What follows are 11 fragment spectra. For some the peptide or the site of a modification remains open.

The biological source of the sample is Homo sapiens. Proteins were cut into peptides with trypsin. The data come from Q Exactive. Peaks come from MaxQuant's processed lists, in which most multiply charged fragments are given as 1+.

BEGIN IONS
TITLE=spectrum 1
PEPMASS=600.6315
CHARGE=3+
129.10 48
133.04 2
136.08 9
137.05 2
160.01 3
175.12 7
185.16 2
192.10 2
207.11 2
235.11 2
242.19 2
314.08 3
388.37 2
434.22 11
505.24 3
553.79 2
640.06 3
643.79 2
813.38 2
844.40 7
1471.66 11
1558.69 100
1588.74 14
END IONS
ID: LKSWFEPLVEDMQR + a sodium ion in place of a proton (+21.982 Da) (site open) (prob. 40%)
Fragment ions: y1 175.12 | b2 242.19 | y3 434.22 | y8++ 505.24 | b13++ 813.38 | y11 1471.66 | y12 1558.69

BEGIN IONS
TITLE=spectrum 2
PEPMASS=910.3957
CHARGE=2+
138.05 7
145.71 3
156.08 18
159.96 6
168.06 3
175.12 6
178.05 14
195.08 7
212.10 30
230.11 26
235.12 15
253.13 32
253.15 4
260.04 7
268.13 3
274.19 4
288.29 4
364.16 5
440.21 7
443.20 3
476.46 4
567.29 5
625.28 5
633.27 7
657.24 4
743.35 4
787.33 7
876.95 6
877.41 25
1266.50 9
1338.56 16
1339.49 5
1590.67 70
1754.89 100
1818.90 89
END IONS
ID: TQPNLDNC[Carbamidomethyl]PFHDQPH (prob. 90%)
Protein: Cystatin-C (CST3, P01034)
Order taken from the database: T1-Q2, P3-L5, D6-F10, H11-Q13
Fragment ions: y1 156.08 | b2-H2O 212.10 | b2 230.11 | y2-H2O 235.12 | y2 253.13 | y3-NH3 364.16 | int. PNLD 440.21 | y5 633.27 | y13-NH3++ 787.33 | y10 1266.50 | y13 1590.67

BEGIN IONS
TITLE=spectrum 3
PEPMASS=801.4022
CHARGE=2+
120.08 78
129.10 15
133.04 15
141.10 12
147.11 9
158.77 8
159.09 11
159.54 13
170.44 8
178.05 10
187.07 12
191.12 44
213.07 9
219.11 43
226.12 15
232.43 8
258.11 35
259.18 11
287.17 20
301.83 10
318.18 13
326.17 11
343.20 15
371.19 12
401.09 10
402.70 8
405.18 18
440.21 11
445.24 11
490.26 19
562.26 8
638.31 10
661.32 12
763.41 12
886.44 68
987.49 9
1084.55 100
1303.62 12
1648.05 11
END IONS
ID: FAEGLPTPQVDWNK (prob. 99%)
Protein: Neural cell adhesion molecule L1-like protein (CHL1, O00533)
Order taken from the database: F1-A2, E3-G4, P8-Q9, D11-N13
Fragment ions: imm(F) 120.08 | y1-H2O 129.10 | y1 147.11 | imm(W) 159.09 | int. EG 187.07 | a2 191.12 | b2 219.11 | int. PQ 226.12 | int. AEG 258.11 | int. AEGL 371.19 | b4 405.18 | int. PQVD 440.21 | y4 562.26 | int. PTPQVD 638.31 | y5 661.32 | y7 886.44 | y8 987.49 | y9 1084.55

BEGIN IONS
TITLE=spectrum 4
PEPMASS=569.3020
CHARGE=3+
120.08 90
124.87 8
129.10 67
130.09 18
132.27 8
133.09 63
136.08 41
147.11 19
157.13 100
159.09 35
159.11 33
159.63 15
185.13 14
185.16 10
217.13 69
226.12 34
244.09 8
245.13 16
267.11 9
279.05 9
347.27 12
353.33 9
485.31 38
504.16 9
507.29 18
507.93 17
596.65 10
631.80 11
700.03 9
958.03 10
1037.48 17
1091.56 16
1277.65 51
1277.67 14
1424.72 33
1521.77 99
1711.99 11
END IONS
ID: ALPFWNEEIVPQIK with a sodium ion in place of a proton (+21.982 Da) (unlocalised) (prob. 40%)
Fragment ions: imm(F) 120.08 | y1-H2O 129.10 | y1-NH3 130.09 | y1 147.11 | a2 157.13 | imm(W) 159.09 | b2 185.13 | int. PF-CO 217.13 | int. PQ 226.12 | int. PF 245.13 | y4 485.31 | y12+++ 507.93 | y9 1091.56 | y10 1277.65 | y11 1424.72 | y12 1521.77

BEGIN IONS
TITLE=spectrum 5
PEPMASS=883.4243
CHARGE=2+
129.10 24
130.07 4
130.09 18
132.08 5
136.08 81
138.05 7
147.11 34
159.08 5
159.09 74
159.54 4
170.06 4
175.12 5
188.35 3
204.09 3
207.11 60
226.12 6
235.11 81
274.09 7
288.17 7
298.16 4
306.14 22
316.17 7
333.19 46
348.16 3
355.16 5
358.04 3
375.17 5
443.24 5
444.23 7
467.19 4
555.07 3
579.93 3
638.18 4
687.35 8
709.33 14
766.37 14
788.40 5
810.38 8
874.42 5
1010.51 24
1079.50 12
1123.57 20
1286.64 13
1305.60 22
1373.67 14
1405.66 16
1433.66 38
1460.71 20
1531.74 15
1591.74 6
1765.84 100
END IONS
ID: YAASSYLSLTPEQWK plus a sodium ion in place of a proton (+21.982 Da), site not determined (prob. 90%)
Fragment ions: y1-H2O 129.10 | y1-NH3 130.09 | imm(Y) 136.08 | y1 147.11 | int. AS 159.08 | imm(W) 159.09 | a2 207.11 | b2 235.11 | b3 306.14 | y2-NH3 316.17 | y2 333.19 | b4-H2O 375.17 | y3-H2O 443.24 | y3-NH3 444.23 | y5 709.33 | y13++ 766.37 | y6 810.38 | prec-H2O++ 874.42 | y9 1123.57 | y10 1286.64 | b12 1305.60 | y11 1373.67 | a13 1405.66 | b13 1433.66 | y12 1460.71 | y13 1531.74 | prec 1765.84

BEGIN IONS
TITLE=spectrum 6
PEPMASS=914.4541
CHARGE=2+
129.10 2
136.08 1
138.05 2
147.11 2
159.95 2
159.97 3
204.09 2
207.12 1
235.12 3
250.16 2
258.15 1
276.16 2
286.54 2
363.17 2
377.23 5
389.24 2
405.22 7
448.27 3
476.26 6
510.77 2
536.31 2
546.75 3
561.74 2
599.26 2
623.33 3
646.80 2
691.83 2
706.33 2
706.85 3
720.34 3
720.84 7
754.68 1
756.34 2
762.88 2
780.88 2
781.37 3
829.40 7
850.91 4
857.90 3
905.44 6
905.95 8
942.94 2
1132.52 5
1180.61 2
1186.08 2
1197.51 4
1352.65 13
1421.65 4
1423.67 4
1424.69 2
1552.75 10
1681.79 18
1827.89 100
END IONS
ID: LGPHAGDVEGHLSFLEK plus a sodium ion in place of a proton (+21.982 Da), site not determined (prob. 90%)
Protein: Apolipoprotein A-IV (APOA4, P06727)
Fragment ions: y1-H2O 129.10 | y1 147.11 | b3-H2O 250.16 | y2-H2O 258.15 | y2 276.16 | int. GPHA 363.17 | a4 377.23 | y3 389.24 | b4 405.22 | a5 448.27 | b5 476.26 | y4 536.31 | b11++ 546.75 | y5 623.33 | b13++ 646.80 | b14++ 720.34 | y14++ 780.88 | y15++ 829.40 | y16++ 857.90 | prec-H2O++ 905.44 | prec-NH3++ 905.95 | y10 1180.61 | y12 1352.65 | b14-H2O 1421.65 | y13 1423.67 | b15 1552.75 | b16 1681.79 | prec 1827.89

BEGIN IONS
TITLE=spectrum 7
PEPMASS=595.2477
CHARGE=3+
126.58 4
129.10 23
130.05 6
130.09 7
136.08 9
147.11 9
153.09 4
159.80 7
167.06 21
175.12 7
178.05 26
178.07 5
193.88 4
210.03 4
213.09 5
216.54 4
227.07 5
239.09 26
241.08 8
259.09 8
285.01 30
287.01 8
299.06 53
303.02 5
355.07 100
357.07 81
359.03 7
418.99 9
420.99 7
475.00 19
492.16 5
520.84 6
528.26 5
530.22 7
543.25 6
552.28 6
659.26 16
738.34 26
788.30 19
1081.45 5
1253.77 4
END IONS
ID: REDEEEEEGENYQK (prob. 90%)
Protein: Secretogranin-1 (CHGB, P05060)
Order taken from the database: R1-E4, G9-E10, N11-Q13
Fragment ions: y1-H2O 129.10 | y1-NH3 130.09 | imm(Y) 136.08 | y1 147.11 | b4 530.22 | y4 552.28 | b5 659.26 | y6 738.34 | b6 788.30

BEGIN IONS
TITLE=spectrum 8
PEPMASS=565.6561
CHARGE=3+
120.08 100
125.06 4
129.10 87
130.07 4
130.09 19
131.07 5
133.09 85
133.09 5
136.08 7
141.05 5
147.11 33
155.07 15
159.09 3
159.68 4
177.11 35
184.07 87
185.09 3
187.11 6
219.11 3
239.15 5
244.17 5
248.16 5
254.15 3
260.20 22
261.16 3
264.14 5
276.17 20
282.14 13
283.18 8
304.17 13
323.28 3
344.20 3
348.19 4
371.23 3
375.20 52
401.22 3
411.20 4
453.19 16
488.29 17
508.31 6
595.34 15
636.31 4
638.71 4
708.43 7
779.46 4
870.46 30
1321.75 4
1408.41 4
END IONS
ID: [Carbamidomethyl]-VFAIPPSFASIFLTK (prob. 70%)
Fragment ions: imm(F) 120.08 | a1 129.10 | y1-NH3 130.09 | y1 147.11 | int. FA 219.11 | y2 248.16 | int. IF 261.16 | int. PPS-H2O 264.14 | a2 276.17 | int. PPS 282.14 | b2 304.17 | int. SIF 348.19 | b3 375.20 | b4 488.29 | y4 508.31 | y6 708.43 | y7 779.46

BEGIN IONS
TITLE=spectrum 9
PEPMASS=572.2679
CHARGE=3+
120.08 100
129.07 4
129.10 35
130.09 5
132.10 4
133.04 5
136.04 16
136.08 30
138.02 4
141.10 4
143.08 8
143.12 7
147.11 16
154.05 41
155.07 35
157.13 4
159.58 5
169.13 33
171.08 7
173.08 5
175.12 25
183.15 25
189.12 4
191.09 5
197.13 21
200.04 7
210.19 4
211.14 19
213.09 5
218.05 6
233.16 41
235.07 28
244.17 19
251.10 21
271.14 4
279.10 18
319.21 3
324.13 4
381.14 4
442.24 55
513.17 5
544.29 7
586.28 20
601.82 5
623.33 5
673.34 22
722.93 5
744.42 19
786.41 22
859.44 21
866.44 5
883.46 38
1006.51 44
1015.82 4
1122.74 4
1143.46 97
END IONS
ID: SM[Oxidation]YDPVFDATFHLR (prob. 99%)
Protein: Autotaxin (ENPP2, Q13822)
Order taken from the database: S1-M2, Y3-D4, P5-V6, A9-T10, F11-L13
Fragment ions: imm(F) 120.08 | imm(Y) 136.08 | b2-CH4SO 171.08 | y1 175.12 | b2 235.07 | b4 513.17 | y9-H2O++ 544.29 | y10++ 601.82 | y6 744.42 | y7 859.44 | y8 1006.51 | b10 1143.46

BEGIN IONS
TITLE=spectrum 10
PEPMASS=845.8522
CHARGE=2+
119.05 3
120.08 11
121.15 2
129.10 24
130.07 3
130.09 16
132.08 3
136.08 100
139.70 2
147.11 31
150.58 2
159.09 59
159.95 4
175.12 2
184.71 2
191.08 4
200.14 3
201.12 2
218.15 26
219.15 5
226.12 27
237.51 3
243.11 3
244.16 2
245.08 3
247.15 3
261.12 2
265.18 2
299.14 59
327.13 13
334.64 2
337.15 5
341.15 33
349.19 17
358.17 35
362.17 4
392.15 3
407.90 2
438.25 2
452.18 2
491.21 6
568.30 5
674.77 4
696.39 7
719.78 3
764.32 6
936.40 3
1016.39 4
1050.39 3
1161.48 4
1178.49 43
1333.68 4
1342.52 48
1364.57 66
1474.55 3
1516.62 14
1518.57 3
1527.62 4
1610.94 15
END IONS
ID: YYWGGQYTWDMAK plus a sodium ion in place of a proton (+21.982 Da), site not determined (prob. 90%)
Protein: Fibrinogen beta chain (FGB, P02675)
Fragment ions: y1-H2O 129.10 | y1-NH3 130.09 | imm(Y) 136.08 | y1 147.11 | imm(W) 159.09 | y2-H2O 200.14 | y2-NH3 201.12 | y2 218.15 | int. GGQ 243.11 | a2 299.14 | b2 327.13 | y3 349.19 | y12++ 764.32 | y7 936.40 | y10 1178.49 | b10 1342.52 | y11 1364.57

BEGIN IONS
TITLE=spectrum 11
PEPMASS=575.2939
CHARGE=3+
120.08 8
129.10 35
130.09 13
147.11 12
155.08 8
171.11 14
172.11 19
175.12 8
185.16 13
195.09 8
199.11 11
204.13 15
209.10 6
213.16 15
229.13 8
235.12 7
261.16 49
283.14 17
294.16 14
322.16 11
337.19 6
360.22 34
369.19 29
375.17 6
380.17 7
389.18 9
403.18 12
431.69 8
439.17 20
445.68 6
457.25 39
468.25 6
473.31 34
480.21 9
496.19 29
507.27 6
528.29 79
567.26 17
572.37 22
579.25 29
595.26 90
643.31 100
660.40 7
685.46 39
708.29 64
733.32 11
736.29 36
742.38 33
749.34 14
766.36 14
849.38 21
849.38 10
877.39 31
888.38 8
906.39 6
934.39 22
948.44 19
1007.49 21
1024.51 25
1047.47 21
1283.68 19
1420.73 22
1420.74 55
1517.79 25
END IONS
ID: TPH[Carbamidomethyl]AEDMAELVIVGGK (prob. 45%); else [Carbamidomethyl]-TPHAEDMAELVIVGGK (prob. 10%); else TPHAE[Carbamidomethyl]DMAELVIVGGK (prob. 10%); else TPHAED[Carbamidomethyl]MAELVIVGGK (prob. 5%)
Positional isomers that this scan does not fully resolve.
Fragment ions (first sequence): y1-H2O 129.10 | y1-NH3 130.09 | y1 147.11 | a2 171.11 | b2 199.11 | y2 204.13 | y3 261.16 | y4 360.22 | y5 473.31 | y6 572.37 | y7 685.46 | b6 708.29